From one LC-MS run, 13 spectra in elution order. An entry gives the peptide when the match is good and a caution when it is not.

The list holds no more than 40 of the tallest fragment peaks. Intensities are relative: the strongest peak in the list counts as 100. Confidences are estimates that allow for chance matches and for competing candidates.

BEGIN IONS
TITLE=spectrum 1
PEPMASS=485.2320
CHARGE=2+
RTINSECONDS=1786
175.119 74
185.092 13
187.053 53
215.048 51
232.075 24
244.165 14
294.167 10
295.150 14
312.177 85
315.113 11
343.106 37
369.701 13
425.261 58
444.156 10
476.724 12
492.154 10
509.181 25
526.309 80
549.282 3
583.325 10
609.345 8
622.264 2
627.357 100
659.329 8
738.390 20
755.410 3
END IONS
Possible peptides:
1) C[Pyro-carbamidomethyl]AQTTIHR 75%
Measured neutral mass: 968.449 Da
Identified fragments: 175.119 (y1); 312.177 (y2); 425.261 (y3); 526.309 (y4); 627.357 (y5); 755.410 (y6); 215.048 (b2); 343.106 (b3); 444.156 (b4); 294.167 (y2-H2O); 295.150 (y2-NH3); 609.345 (y5-H2O); 738.390 (y6-NH3); 369.701 (y6-NH3²⁺); 187.053 (a2); 315.113 (a3)

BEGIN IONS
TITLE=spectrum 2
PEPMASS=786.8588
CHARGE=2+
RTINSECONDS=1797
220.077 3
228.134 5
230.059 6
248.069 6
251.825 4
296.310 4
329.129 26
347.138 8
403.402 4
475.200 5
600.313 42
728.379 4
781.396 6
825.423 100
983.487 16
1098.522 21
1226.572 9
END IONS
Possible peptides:
1) C[Carbamidomethyl]SVQDGTPGAP[Oxidation]GTPGR 20%
2) C[Carbamidomethyl]SVQDGTPGAPGTP[Oxidation]GR 20%
Measured neutral mass: 1571.703 Da
Identified fragments (top candidate): 600.313 (y6); 728.379 (y8); 825.423 (y9); 983.487 (y11); 1098.522 (y12); 1226.572 (y13); 248.069 (b2); 347.138 (b3); 475.200 (b4); 230.059 (b2-H2O); 329.129 (b3-H2O); 220.077 (a2); 228.134 (VQ internal)

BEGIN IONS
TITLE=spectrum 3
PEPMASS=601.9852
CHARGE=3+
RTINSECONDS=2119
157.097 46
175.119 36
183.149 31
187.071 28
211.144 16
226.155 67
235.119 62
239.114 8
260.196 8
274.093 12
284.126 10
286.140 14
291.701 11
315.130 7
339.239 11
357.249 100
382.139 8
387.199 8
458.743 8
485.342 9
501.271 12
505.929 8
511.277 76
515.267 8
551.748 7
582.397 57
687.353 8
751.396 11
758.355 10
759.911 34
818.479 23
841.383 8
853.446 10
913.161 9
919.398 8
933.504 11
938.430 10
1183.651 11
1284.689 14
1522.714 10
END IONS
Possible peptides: unidentified
Measured neutral mass: 1802.934 Da

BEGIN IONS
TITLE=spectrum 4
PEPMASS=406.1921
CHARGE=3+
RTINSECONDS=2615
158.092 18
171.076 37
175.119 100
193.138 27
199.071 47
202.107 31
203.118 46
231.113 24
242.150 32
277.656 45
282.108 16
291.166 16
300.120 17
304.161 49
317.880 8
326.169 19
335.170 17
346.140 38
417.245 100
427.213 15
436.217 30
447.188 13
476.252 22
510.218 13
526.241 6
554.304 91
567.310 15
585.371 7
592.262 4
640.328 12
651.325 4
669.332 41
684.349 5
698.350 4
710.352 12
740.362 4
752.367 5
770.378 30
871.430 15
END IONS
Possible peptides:
1) [Delta:H(2)C(2)]-FGDTTDHIER 90%
Explained intensity: 66%
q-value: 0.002
Protein: Hemopexin (hpxa, A0A1S3PQV6)
Protein positions: 247-256
Measured neutral mass: 1215.554 Da
Identified fragments: 175.119 (y1); 304.161 (y2); 417.245 (y3); 554.304 (y4); 277.656 (y4²⁺); 669.332 (y5); 335.170 (y5²⁺); 770.378 (y6); 871.430 (y7); 436.217 (y7²⁺); 231.113 (b2); 346.140 (b3); 447.188 (b4); 158.092 (y1-NH3); 651.325 (y5-H2O); 752.367 (y6-H2O); 427.213 (y7-H2O²⁺); 203.118 (a2)

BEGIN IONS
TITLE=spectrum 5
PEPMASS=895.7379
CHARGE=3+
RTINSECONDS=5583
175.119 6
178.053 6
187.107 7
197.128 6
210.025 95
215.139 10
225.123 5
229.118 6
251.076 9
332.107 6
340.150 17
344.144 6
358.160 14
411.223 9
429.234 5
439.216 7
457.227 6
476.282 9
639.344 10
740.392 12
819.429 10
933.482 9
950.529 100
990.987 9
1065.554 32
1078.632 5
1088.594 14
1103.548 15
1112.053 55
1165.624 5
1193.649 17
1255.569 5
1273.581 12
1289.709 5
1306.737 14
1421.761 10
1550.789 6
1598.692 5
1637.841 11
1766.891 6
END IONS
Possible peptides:
1) DTDLEEERRDSMGSDFLFPNPGR with an M+2 precursor 35%
Measured neutral mass: 2684.192 Da (M+2 peak)
Identified fragments: 175.119 (y1); 990.987 (y17²⁺); 332.107 (b3)

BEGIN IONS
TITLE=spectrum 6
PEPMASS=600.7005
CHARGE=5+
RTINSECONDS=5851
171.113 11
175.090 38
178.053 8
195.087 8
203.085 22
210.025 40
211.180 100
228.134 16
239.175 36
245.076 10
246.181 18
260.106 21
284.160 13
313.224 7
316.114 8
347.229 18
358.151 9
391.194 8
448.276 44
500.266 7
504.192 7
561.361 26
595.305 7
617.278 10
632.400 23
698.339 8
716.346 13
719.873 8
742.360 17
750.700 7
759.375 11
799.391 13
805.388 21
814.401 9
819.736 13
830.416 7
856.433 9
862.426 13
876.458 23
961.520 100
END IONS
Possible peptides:
1) MAGLGLYGHYVRPHVGTYLDEAITSIK and a calcium ion in place of two protons (+37.947 Da), position not fixed by the fragments 40%
Measured neutral mass: 2998.466 Da
Identified fragments: 347.229 (y3); 448.276 (y4); 561.361 (y5); 632.400 (y6); 799.391 (y7); 819.736 (y21³⁺); 203.085 (b2); 260.106 (b3); 391.194 (y7-H2O²⁺); 175.090 (a2); 228.134 (GLG internal); 358.151 (YGH internal)

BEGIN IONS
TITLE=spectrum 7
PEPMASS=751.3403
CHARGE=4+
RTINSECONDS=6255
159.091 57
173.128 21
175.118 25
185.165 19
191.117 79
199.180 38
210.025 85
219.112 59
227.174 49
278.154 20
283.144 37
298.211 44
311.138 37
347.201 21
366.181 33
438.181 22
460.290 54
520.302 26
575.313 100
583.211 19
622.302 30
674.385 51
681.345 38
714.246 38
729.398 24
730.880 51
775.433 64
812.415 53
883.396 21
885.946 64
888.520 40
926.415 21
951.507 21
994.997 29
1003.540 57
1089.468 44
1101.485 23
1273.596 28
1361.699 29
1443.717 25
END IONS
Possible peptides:
1) HGTDDGMVWMN[Deamidated]WKGSWYSLKAIC[Carbamidomethyl]MK 80%
2) HGTDDGMVWMNWKGSWYSLKAIC[Carbamidomethyl]MK with an M+1 precursor 10%
Measured neutral mass: 3001.332 Da
Identified fragments (top candidate): 278.154 (y2); 438.181 (y3); 622.302 (y5); 1443.717 (y12); 583.211 (b6); 714.246 (b7); 159.091 (imm. W)

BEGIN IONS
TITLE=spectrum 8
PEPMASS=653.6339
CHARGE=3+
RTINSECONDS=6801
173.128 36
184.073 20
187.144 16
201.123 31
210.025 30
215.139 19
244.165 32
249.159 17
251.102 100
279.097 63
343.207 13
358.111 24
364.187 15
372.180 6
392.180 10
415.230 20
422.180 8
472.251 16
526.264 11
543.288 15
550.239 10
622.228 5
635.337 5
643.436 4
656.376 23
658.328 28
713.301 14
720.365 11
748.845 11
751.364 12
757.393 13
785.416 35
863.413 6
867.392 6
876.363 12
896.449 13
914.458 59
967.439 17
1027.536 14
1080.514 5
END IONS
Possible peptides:
1) FSDIGEDSVMVVWEAPR and a sodium ion in place of a proton (+21.982 Da), position not fixed by the fragments 40%
Measured neutral mass: 1957.880 Da
Identified fragments: 343.207 (y3); 472.251 (y4); 658.328 (y5); 757.393 (y6); 748.845 (y13²⁺)

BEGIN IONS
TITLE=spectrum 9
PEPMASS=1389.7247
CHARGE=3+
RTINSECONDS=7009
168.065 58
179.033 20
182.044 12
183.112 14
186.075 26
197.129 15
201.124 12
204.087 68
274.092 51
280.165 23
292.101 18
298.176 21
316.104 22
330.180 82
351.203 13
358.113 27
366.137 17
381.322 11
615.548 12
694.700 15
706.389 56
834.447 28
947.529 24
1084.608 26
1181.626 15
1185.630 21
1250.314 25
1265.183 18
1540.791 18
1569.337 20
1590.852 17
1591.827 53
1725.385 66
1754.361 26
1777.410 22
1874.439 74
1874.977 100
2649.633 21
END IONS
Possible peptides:
1) VTFAPVTPGDTPQRPLQLPMTANAYAEITHLQPGTLYR with an M+2 precursor 60%
Measured neutral mass: 4166.152 Da (M+2 peak)
Identified fragments: 706.389 (y6); 834.447 (y7); 947.529 (y8); 1185.630 (y10); 1590.852 (y28²⁺); 1725.385 (y31²⁺); 201.124 (b2); 183.112 (b2-H2O); 330.180 (b3-H2O); 280.165 (PVT-H2O internal); 298.176 (PVT internal)

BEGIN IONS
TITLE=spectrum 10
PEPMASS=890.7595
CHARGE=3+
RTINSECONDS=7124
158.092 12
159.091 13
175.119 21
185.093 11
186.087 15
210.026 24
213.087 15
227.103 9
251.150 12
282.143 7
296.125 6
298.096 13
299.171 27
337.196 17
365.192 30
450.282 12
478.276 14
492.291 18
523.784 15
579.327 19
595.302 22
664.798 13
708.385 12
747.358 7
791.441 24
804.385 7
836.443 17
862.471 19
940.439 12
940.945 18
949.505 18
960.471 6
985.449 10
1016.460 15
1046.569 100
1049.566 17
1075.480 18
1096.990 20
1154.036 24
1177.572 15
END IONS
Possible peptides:
1) GGLHITPDMSEVSFMPSAGIEFVAR with a sodium ion in place of a proton (+21.982 Da) (unlocalised) 40%
Measured neutral mass: 2669.257 Da
Identified fragments: 175.119 (y1); 492.291 (y4); 791.441 (y7); 862.471 (y8); 949.505 (y9); 1046.569 (y10); 523.784 (y10²⁺); 1096.990 (y20²⁺); 365.192 (b4); 478.276 (b5); 579.327 (b6); 158.092 (y1-NH3); 664.798 (b13-H2O²⁺); 1016.460 (b20-H2O²⁺); 337.196 (a4); 450.282 (a5); 185.093 (PS internal); 213.087 (PD internal); 251.150 (LH internal)

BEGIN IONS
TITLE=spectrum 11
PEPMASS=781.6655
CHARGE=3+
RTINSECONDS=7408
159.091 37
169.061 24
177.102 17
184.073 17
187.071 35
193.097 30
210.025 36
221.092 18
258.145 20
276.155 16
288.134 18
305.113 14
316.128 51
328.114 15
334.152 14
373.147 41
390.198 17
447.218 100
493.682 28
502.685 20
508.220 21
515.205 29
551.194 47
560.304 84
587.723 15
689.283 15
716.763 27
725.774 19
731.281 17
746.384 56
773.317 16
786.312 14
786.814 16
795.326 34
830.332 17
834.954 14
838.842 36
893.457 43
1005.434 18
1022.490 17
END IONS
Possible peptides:
1) EGFGYLSPDDTTEFWLGNEK, carrying a potassium ion in place of a proton (+37.956 Da) at an undetermined site 90%
Measured neutral mass: 2341.975 Da
Identified fragments: 276.155 (y2); 390.198 (y3); 447.218 (y4); 560.304 (y5); 746.384 (y6); 893.457 (y7); 1022.490 (y8); 689.283 (y11²⁺); 795.326 (y13²⁺); 838.842 (y14²⁺); 1005.434 (y17²⁺); 187.071 (b2); 258.145 (y2-H2O); 786.312 (y13-H2O²⁺); 786.814 (y13-NH3²⁺); 830.332 (y14-NH3²⁺); 169.061 (b2-H2O); 316.128 (b3-H2O); 373.147 (b4-H2O); 193.097 (GY-CO internal); 221.092 (GY internal); 334.152 (FW internal); 159.091 (imm. W)

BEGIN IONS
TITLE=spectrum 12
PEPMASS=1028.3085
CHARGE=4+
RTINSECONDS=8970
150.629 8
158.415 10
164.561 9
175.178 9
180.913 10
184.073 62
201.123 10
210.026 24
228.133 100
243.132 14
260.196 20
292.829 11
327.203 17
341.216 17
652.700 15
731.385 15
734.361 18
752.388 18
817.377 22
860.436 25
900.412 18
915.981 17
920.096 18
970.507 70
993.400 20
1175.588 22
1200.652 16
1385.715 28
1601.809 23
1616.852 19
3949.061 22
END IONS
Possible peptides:
1) VQVLELPYRGDDITMVLILPLKDTPLSEVEENLDLK with an M+2 precursor 90%
Elemental formula: C185H307N43O59S
Explained intensity: 51%
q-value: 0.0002
Protein: Antithrombin-III (antithrombin, Q9PTA8)
Protein positions: 287-322
Measured neutral mass: 4109.205 Da (M+2 peak)
Identified fragments: 260.196 (y2); 731.385 (y6); 860.436 (y7); 1175.588 (y10); 1601.809 (y14); 970.507 (y17²⁺); 228.133 (b2); 327.203 (b3); 1385.715 (b12); 201.123 (LS internal); 243.132 (LE internal); 341.216 (QVL internal)

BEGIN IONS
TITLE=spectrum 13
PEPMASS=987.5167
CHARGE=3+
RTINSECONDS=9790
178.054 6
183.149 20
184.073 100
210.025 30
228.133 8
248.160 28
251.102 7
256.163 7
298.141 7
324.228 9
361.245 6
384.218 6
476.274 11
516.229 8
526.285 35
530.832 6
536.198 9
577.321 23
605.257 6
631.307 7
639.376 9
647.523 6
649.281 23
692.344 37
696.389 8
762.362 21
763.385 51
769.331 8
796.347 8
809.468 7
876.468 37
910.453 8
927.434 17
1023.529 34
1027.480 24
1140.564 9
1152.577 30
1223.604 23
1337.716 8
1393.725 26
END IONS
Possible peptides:
1) FSYSTDLLPLLSDLGLAEFLADTDLTK with an M+2 precursor 99%
Elemental formula: C136H212N28O45
Explained intensity: 55%
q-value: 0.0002
Protein: Pigment epithelium-derived factor (LOC106603571, A0A1S3RKU6)
Protein positions: 371-397
Measured neutral mass: 2959.528 Da (M+2 peak)
Identified fragments: 248.160 (y2); 361.245 (y3); 476.274 (y4); 577.321 (y5); 692.344 (y6); 763.385 (y7); 876.468 (y8); 1023.529 (y9); 1152.577 (y10); 1223.604 (y11); 1393.725 (y13); 927.434 (b8); 1337.716 (b12); 796.347 (b7-H2O); 251.102 (SY internal); 324.228 (LLP internal); 526.285 (PLLSD internal); 639.376 (PLLSDL internal)

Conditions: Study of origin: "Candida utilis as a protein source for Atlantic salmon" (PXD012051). Derived from Salmo salar. Proteolysis was carried out with trypsin. These spectra were measured on Q Exactive.